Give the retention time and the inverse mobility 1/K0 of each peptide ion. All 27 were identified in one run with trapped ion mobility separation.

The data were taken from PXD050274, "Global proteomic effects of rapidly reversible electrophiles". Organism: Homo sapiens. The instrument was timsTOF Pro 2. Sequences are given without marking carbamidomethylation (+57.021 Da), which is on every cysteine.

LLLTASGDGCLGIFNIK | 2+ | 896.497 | 45.7 min | 1.131
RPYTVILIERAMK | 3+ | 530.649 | 31.3 min | 0.841
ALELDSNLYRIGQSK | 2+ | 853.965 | 32.6 min | 1.133
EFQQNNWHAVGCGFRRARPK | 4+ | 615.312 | 21.9 min | 0.856
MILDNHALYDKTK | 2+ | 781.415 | 25.1 min | 1.063
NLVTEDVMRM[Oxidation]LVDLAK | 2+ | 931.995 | 47.3 min | 1.212
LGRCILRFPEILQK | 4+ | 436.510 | 34.8 min | 0.792
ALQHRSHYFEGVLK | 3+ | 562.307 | 21.9 min | 0.865
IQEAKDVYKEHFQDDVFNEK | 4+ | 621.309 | 26.9 min | 0.942
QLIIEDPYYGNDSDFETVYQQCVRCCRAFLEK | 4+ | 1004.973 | 41.4 min | 1.031
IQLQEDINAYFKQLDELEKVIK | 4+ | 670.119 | 49.4 min | 0.899
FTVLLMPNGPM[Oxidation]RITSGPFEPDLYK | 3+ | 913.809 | 43.4 min | 1.029
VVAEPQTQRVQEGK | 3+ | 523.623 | 16.6 min | 0.773
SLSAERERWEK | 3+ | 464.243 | 18.3 min | 0.731
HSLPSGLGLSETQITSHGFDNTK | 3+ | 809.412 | 30.9 min | 1.102
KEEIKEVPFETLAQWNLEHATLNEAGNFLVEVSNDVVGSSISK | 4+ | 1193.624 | 54.0 min | 1.092
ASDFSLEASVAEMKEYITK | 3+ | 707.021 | 43.9 min | 0.934
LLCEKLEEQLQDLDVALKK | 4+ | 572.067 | 41.2 min | 0.820
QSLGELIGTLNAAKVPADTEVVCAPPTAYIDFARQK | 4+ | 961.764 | 44.8 min | 1.175
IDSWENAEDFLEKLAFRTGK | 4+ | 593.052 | 47.3 min | 0.823
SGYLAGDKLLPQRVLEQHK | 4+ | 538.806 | 29.1 min | 0.805
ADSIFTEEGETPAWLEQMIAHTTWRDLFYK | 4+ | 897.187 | 53.7 min | 1.051
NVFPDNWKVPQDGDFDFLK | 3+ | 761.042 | 43.8 min | 0.910
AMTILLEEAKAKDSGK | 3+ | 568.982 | 27.1 min | 0.869
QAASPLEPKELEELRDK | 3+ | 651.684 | 28.7 min | 0.905
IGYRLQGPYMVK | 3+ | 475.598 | 29.4 min | 0.818
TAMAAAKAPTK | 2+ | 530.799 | 14.2 min | 0.859